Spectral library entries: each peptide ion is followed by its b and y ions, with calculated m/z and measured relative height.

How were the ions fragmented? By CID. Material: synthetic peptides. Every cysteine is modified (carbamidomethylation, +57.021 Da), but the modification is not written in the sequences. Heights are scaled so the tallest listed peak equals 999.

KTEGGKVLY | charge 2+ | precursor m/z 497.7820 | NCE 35
182.081 635 y1
230.150 71 b2
237.121 1 b5++
261.668 2 y4++
295.165 346 y2
301.169 5 b6++
350.703 24 b7++
359.193 72 b3
383.211 15 y7++
394.234 38 y3
407.245 999 b8++
416.214 151 b4
433.735 26 y8++
473.235 91 b5
522.329 16 y4
579.350 28 y5
601.330 243 b6
636.372 254 y6
700.399 277 b7
765.414 257 y7
813.483 228 b8
866.462 710 y8

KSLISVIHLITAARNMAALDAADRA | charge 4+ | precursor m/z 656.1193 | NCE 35
216.134 7 b2
246.156 50 y2
252.132 6 y5++
265.171 1 b5++
293.520 7 b8+++
309.646 6 y6++
329.218 14 b3
331.215 3 b9+++
361.183 42 y3
366.188 21 y7++
368.909 10 b10+++
371.247 19 b7++
425.547 29 y12+++
426.271 32 b12+++
432.220 169 y4
437.225 13 y9++
439.777 266 b8++
442.302 19 b4
449.226 3 y13+++
496.319 215 b9++
501.984 22 b14+++
503.257 296 y5
506.588 9 y15+++
529.334 16 b5
539.998 53 b15+++
544.283 36 y16+++
552.861 177 b10++
559.767 8 y11++
583.678 140 b16+++
603.384 102 b11++
607.357 274 b17+++
618.284 408 y6
627.664 200 y18+++
628.403 214 b6
665.358 30 y19+++
668.731 113 b19+++
673.336 114 y13++
674.422 55 b13++
698.381 24 y20+++
707.073 339 b20+++
708.854 205 y14++
727.392 142 y21+++
731.368 263 y7
741.487 150 b7
752.472 28 b14++
754.431 64 b22+++
759.378 761 y15++
765.086 211 y22+++
792.774 9 b23+++
802.405 335 y8
802.781 335 y23+++
809.494 33 b15++
815.920 967 y16++
831.792 999 y24+++
844.807 161 b24+++
872.462 514 y17++
873.442 170 y9
875.014 93 b16++
878.546 95 b8
910.532 182 b17++
940.992 201 y18++
946.051 496 b18++
991.630 26 b9
997.534 117 y19++
1002.593 63 b19++
1004.483 10 y10
1047.068 34 y20++
1060.106 10 b20++
1090.584 101 y21++
1095.625 7 b21++
1104.714 5 b10
1118.526 11 y11
1147.126 14 y22++
1188.657 1 b23++
1203.668 2 y23++
1205.762 2 b11
1247.184 1 y24++
1274.627 2 y12
1347.836 3 b13
1416.701 1 y14
1749.020 1 b16

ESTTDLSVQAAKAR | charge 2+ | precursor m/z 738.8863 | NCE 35
217.082 4 b2
246.156 70 y2
318.130 31 b3
372.230 11 y7++
374.251 144 y3
415.746 21 y8++
419.177 9 b4
445.288 197 y4
472.288 235 y9++
516.325 451 y5
529.801 94 y10++
534.204 78 b5
580.325 131 y11++
616.312 12 b12++
630.849 227 y12++
644.384 572 y6
647.288 49 b6
651.830 13 b13++
734.320 1 b7
743.452 186 y7
830.484 999 y8
833.389 18 b8
943.568 539 y9
961.447 19 b9
1032.484 20 b10
1058.595 240 y10
1103.521 24 b11
1159.643 100 y11
1231.616 15 b12
1260.691 27 y12
1302.654 51 b13
1347.723 5 y13

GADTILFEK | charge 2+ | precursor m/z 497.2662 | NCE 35
147.113 20 y1
244.093 92 b3
276.155 85 y2
325.200 1 y5++
345.140 189 b4
375.723 2 y6++
423.224 593 y3
433.237 179 y7++
458.225 496 b5
468.755 13 y8++
536.308 999 y4
571.309 419 b6
649.392 346 y5
718.377 110 b7
750.440 259 y6
847.420 179 b8
865.467 594 y7

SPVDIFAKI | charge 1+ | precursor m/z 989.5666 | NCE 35
284.160 9 b3
331.234 53 y3
399.187 220 b4
478.302 211 y4
512.271 397 b5
591.386 248 y5
659.340 523 b6
706.413 205 y6
730.377 999 b7
805.482 52 y7
858.472 641 b8
902.535 29 y8

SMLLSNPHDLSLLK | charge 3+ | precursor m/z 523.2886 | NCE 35
147.113 1 y1
187.144 5 y3++
219.080 86 b2
230.660 1 y4++
260.197 5 y2
287.202 11 y5++
332.164 54 b3
373.281 1 y3
413.245 26 y7++
445.248 29 b4
460.313 2 y4
461.771 23 y8++
532.280 5 b5
562.309 178 y10++
573.397 4 y5
598.292 3 b11++
618.851 193 y11++
646.323 13 b6
654.834 10 b12++
675.393 999 y12++
688.424 4 y6
711.376 5 b13++
740.913 3 y13++
743.376 1 b7
825.483 2 y7
880.435 1 b8
922.536 6 y8
995.461 1 b9
1036.579 1 y9
1108.546 1 b10
1123.611 1 y10
1308.662 1 b12

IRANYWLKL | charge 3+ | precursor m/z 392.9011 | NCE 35
132.102 71 y1
171.118 3 b3++
187.144 58 y3++
228.140 17 b4++
260.197 78 y2
270.192 47 b2
280.184 238 y4++
309.672 130 b5++
341.230 12 b3
361.715 117 y5++
373.281 999 y3
402.711 359 b6++
418.737 1 y6++
454.255 31 y7++
455.272 173 b4
459.253 40 b7++
523.301 141 b8++
532.306 64 y8++
559.360 402 y4
618.336 313 b5
722.424 10 y5
804.415 10 b6
836.466 1 y6
907.504 1 y7
917.499 54 b7

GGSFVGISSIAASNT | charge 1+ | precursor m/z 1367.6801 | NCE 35
463.215 7 y5
505.241 31 b6
576.299 29 y6
618.325 264 b7
663.331 104 y7
705.357 181 b8
750.363 312 y8
792.389 52 b9
863.447 101 y9
905.473 980 b10
920.468 348 y10
976.510 753 b11
1019.537 342 y11
1047.547 999 b12
1134.579 817 b13
1166.605 145 y12
1248.622 786 b14
1253.637 109 y13
1310.659 195 y14

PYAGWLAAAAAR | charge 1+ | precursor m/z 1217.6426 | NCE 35
388.230 56 y4
389.182 68 b4
459.267 98 y5
530.305 171 y6
575.261 486 b5
643.389 239 y7
688.345 697 b6
759.382 817 b7
829.468 166 y8
830.420 999 b8
886.489 259 y9
901.457 971 b9
957.526 286 y10
972.494 767 b10
1043.531 404 b11
1120.590 178 y11

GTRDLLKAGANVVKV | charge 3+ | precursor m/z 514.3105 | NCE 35
158.092 2 b3++
159.076 3 b2
173.128 1 y3++
246.181 271 y2
272.148 13 b5++
279.684 6 y5++
315.178 55 b3
315.203 55 y6++
345.250 80 y3
379.232 36 y8++
392.737 52 b7++
428.256 440 b8++
430.204 251 b4
443.279 181 y9++
444.318 33 y4
456.767 85 b9++
492.285 90 b10++
543.289 117 b5
549.307 223 b11++
556.364 249 y11++
558.361 75 y5
598.841 593 b12++
613.877 34 y12++
629.398 75 y6
648.375 764 b13++
656.373 999 b6
686.420 295 y7
691.928 3 y13++
712.423 751 b14++
742.451 29 y14++
757.457 400 y8
784.468 280 b7
855.505 76 b8
885.552 39 y9
912.526 17 b9
983.563 32 b10
998.636 1 y10
1097.606 12 b11
1196.675 7 b12
1295.743 1 b13

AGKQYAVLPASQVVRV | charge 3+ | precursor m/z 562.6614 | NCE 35
187.132 5 y3++
193.113 4 b4++
257.161 18 b3
274.187 68 y2
300.695 36 y5++
310.164 29 b6++
344.211 22 y6++
359.698 63 b7++
373.256 88 y3
379.730 13 y7++
385.219 23 b4
416.240 354 b8++
428.256 999 y8++
464.766 60 b9++
472.324 85 y4
484.798 436 y9++
500.285 132 b10++
534.332 77 y10++
543.801 453 b11++
548.283 90 b5
600.383 290 y5
607.830 39 b12++
619.320 67 b6
651.382 8 y12++
657.364 146 b13++
687.415 205 y6
706.898 84 b14++
715.412 27 y13++
718.388 383 b7
758.452 69 y7
779.459 21 y14++
784.949 184 b15++
831.472 525 b8
855.505 589 y8
928.525 4 b9
968.589 55 y9
999.562 4 b10
1086.594 9 b11
1214.653 2 b12

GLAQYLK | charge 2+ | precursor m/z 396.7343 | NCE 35
147.113 74 y1
171.113 273 b2
242.150 55 b3
260.197 34 y2
311.682 71 y5++
368.224 15 y6++
370.208 26 b4
423.260 53 y3
533.272 25 b5
551.319 129 y4
622.356 999 y5
646.356 135 b6

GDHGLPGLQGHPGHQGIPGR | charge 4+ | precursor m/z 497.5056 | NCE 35
165.100 47 y3++
173.056 11 b2
175.119 79 y1
221.642 7 y4++
232.140 44 y2
250.153 11 y5++
255.477 9 y7+++
274.484 10 y8+++
289.140 9 b6++
310.115 89 b3
314.182 183 y6++
317.651 82 b7++
329.193 999 y3
352.521 63 y10+++
367.136 56 b4
371.528 55 y11+++
374.193 257 b8++
382.712 168 y7++
389.528 6 b12+++
408.535 280 b13+++
411.222 38 y8++
414.215 139 y12+++
438.222 120 b9++
442.277 105 y4
451.909 112 y13+++
454.222 80 b14+++
459.749 952 y9++
466.733 72 b10++
470.916 104 y14+++
480.220 357 b5
496.908 3 b15+++
499.299 15 y5
503.267 324 y15+++
515.915 482 b16+++
528.278 116 y10++
535.262 214 b11++
540.962 143 y16+++
553.610 464 b17+++
556.789 666 y11++
559.969 270 y17+++
577.273 27 b6
585.961 18 b18+++
605.656 36 y18+++
612.299 508 b13++
620.818 461 y12++
627.357 107 y6
634.294 171 b7
643.998 29 y19+++
677.360 53 y13++
680.829 785 b14++
705.871 112 y14++
744.858 12 b15++
747.378 131 b8
754.397 54 y15++
764.416 35 y7
821.438 37 y8
829.911 51 b17++
839.450 2 y17++
875.437 32 b9
878.437 3 b18++
918.490 77 y9
932.458 31 b10
1069.517 13 b11

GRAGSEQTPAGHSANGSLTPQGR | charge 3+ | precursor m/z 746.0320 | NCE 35
232.140 39 y2
285.167 45 b3
360.199 14 y3
394.188 35 b8++
457.252 671 y4
478.233 49 b10++
500.762 24 y10++
506.744 24 b11++
544.278 113 y11++
558.263 477 b6
558.299 477 y5
575.273 796 b12++
618.789 664 b13++
641.318 90 y13++
654.308 540 b14++
671.383 530 y6
676.837 67 y14++
686.322 233 b7
711.329 561 b15++
725.363 999 y15++
739.840 374 b16++
758.416 158 y7
775.887 84 y16++
783.356 98 b17++
787.369 581 b8
815.437 462 y8
890.422 419 b19++
904.438 24 y18++
929.480 761 y9
955.459 240 b10
976.464 21 y20++
1000.517 650 y10
1002.978 73 b21++
1012.481 710 b11
1087.549 434 y11
1149.540 120 b12
1224.608 118 y12
1352.667 26 y14
1449.719 79 y15